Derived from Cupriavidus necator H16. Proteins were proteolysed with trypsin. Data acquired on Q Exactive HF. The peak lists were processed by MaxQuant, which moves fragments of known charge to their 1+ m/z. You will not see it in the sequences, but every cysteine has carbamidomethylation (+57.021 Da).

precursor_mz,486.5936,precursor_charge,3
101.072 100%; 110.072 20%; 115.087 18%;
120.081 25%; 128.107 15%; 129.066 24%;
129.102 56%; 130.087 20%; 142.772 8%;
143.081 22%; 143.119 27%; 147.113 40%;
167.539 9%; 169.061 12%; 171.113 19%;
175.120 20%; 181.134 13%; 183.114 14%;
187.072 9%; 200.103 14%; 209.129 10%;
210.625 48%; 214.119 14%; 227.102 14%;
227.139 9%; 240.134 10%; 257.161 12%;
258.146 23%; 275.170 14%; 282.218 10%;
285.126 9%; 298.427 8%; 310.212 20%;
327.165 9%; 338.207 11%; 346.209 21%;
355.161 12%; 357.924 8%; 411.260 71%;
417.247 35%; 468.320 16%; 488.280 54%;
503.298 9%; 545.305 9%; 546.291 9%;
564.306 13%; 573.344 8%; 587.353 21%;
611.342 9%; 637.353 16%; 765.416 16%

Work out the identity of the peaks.
101.072 (imm Q), 129.102 (y1-H2O), 130.087 (y1-NH3), 147.113 (y1), 209.129 (y4++), 214.119 (internal AAA), 257.161 (y2-H2O), 258.146 (y2-NH3), 275.170 (y2), 285.126 (b2-H2O), 346.209 (y3), 355.161 (internal PEQ), 417.247 (y4), 488.280 (y5), 587.353 (y6)

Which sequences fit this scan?
(ac)-M(ox)ILTPEQVAAAQK [99%]

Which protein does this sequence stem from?
Phasin (phaP1, Q0KBV4), residues 1 to 13.

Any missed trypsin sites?
Zero missed sites.

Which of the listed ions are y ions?
y1, y2, y3, y4, y5 and y6.

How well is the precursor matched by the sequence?
Computed m/z 486.5938, giving -0.4 ppm error.